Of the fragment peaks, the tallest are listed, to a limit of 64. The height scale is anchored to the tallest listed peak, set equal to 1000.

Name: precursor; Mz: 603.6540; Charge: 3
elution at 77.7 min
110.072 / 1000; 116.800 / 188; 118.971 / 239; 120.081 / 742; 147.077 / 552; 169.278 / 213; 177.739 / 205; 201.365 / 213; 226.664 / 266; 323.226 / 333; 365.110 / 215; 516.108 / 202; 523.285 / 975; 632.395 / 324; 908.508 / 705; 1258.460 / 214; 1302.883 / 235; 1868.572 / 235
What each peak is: 147.077 y1 | 632.395 b3 | 908.508 b5 | 523.285 b6++ | 110.072 imm. H | 120.081 imm. F
Suggested sequence: (tmtpro)-VLDFEHFLPM(ox)LQ - likely, 75%

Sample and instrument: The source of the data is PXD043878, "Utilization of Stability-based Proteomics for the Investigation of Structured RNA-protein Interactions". Sampled organism(s): Homo sapiens. Sample details: strain: LNCaP; material: nuclear lysate. Digested with trypsin. The spectra come from Orbitrap Exploris 480, and fragmentation was by HCD.